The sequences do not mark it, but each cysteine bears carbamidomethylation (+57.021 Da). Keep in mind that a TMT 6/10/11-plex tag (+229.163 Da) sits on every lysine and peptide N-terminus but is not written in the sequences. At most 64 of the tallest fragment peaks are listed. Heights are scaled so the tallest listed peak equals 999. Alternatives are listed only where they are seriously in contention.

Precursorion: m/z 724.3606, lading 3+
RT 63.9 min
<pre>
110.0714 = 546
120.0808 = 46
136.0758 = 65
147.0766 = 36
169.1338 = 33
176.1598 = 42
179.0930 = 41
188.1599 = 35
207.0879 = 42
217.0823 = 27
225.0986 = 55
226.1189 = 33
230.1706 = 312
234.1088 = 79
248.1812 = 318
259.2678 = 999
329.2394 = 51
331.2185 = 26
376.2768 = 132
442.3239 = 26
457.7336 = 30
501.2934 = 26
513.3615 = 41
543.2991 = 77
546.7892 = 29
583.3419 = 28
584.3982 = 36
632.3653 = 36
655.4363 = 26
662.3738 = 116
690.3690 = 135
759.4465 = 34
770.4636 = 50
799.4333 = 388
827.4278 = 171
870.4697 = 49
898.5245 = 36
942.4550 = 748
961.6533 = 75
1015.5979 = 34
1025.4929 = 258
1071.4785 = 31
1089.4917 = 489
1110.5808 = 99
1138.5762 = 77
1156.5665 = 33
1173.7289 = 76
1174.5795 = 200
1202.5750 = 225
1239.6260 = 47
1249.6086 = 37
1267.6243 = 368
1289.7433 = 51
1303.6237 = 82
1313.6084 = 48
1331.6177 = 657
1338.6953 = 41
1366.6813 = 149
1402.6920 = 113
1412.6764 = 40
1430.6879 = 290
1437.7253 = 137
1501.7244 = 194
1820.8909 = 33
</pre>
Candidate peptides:
1) Q[Ammonia-loss]TTFHDM[Oxidation]IEVALHSVSQ [70%]
2) none of these [30%]
Fragment ions:
m/z 942.4550: b6
m/z 1331.6177: b9
m/z 110.0714: immonium H
m/z 1089.4917: b7
m/z 799.4333: a5
m/z 1267.6243: b9-CH4SO
m/z 230.1706: intact tag
m/z 1430.6879: b10
m/z 1025.4929: b7-CH4SO
m/z 1202.5750: b8
m/z 1174.5795: a8
m/z 1501.7244: b11
m/z 827.4278: b5
m/z 1366.6813: b10-CH4SO
m/z 1437.7253: b11-CH4SO
m/z 690.3690: b4
m/z 662.3738: a4
m/z 1402.6920: a10
m/z 1303.6237: a9
m/z 234.1088: y2
m/z 1138.5762: b8-CH4SO
m/z 543.2991: b3
m/z 225.0986: int(HS)
m/z 1313.6084: b9-H2O
m/z 120.0808: immonium F
m/z 207.0879: int(HS-H2O)
m/z 1412.6764: b10-H2O
m/z 147.0766: y1
m/z 1820.8909: b14-H2O
m/z 1071.4785: b7-H2O
m/z 217.0823: y2-NH3

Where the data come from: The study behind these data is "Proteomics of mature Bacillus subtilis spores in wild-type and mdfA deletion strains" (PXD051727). Species: Bacillus subtilis PY79. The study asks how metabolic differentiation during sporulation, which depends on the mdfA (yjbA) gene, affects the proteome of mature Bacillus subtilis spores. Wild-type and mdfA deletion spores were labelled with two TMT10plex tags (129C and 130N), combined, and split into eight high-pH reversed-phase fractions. Proteins were proteolysed with trypsin. What were the spectra measured on? Orbitrap Fusion.